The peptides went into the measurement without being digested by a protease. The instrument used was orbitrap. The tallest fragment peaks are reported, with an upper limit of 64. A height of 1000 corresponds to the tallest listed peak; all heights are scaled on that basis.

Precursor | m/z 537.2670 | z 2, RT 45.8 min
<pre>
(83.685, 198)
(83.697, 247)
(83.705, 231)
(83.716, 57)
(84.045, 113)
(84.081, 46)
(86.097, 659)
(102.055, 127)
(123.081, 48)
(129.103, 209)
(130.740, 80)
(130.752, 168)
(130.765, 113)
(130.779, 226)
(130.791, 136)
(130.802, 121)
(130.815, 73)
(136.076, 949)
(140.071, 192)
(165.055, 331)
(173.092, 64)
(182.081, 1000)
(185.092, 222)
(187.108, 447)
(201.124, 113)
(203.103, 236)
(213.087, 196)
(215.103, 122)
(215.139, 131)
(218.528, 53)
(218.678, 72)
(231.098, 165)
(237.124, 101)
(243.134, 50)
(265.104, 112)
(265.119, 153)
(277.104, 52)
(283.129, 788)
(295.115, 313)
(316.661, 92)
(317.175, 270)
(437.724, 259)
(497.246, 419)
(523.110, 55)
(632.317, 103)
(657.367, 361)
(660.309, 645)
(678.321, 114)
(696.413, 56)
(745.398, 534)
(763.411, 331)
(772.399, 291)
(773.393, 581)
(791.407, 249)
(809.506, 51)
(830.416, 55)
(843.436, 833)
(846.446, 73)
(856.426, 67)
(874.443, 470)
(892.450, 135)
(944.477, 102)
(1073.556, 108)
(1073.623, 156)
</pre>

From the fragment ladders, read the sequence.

The precursor m/z of 537.2670 at charge 2+ translates to a neutral mass of 1072.519 Da.

y series (read from the C-terminus; start 19.018, water plus a proton):
y1 182.081: +163.063 = Y
y2 283.129: +101.048 = T
y(n) 772.399: +489.270 = a gap that this step does not resolve
y(n) 843.436: +71.037 = A
y(n) 944.477: +101.041 = T
Delta (MH+ - last y): 129.05 = E

b series | from N-terminus | start H+ (1.007):
b2 231.098: +230.091 = a gap that may be E + T, or M + V (this step gives no order)
b(n) 678.321: +447.223 = a gap that this step does not resolve
b(n) 791.407: +113.086 = L/I
b(n) 892.450: +101.043 = T
Final b -> MH+ less water: 163.07 = Y

Across the two ladders, b 678.321 to the complement of y 772.399: 376.19 = a gap that this step does not resolve

These singly charged ions give only part of the sequence: ETA<376.19>LTY. L stands for leucine or isoleucine, which have the same mass.

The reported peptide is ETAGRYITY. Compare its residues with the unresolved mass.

376.19 = GRY (calculated 376.186)
Its calculated mass is 1072.519 Da, and the precursor gives 1072.519.

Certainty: 99%
Peak annotations: 84.045 immonium E-H2O | 86.097 immonium L/I | 102.055 a1+ | 136.076 immonium Y | 173.092 int TA | 182.081 y1+ | 203.103 a2+ | 213.087 b2-H2O+ | 215.139 int IT | 231.098 b2+ | 265.119 y2-H2O+ | 283.129 y2+ | 437.724 b8-H2O++ | 497.246 b5-H2O+ | 660.309 b6-H2O+ | 678.321 b6+ | 763.411 a7+ | 772.399 y6+ | 773.393 b7-H2O+ | 791.407 b7+ | 843.436 y7+ | 874.443 b8-H2O+ | 892.450 b8+ | 944.477 y8+